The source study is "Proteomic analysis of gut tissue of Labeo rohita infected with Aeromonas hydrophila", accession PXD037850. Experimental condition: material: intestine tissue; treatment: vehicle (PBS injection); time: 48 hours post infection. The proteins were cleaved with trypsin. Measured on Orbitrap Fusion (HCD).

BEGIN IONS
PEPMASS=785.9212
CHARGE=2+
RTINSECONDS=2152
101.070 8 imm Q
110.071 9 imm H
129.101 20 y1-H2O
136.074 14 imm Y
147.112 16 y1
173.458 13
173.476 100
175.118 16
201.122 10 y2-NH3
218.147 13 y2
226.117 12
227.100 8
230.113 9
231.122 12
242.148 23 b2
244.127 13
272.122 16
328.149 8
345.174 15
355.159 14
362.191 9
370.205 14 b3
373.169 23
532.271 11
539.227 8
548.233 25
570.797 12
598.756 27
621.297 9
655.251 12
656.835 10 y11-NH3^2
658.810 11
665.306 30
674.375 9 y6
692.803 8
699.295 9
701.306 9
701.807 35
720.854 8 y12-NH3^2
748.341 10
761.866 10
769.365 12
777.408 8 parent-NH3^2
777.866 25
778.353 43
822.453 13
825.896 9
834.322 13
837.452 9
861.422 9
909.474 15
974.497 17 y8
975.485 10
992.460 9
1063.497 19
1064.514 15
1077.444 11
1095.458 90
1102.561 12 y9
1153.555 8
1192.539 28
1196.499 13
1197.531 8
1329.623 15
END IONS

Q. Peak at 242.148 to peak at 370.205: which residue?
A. The step is 128.057; glutamine (Q) has residue mass 128.059 and matches it.

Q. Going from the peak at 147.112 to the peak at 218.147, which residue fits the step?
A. Gap: 71.035 | Match: alanine (A) | Residue mass: 71.037

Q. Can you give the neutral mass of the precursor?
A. With 1.00728 as the proton mass, (m/z − 1.00728) × 2 = 1569.828 Da.

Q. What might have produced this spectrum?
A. LQQVQHYTNQLAK
ID confidence: secure, 99%
Probably co-isolated: NKHEAMITDLEDR, charge 2, m/z 786.38; its peaks: y1 175.118, y4 532.271, y6 748.341, y7 861.422, y8 992.460, y9 1063.497, b10 1153.555, y10 1192.539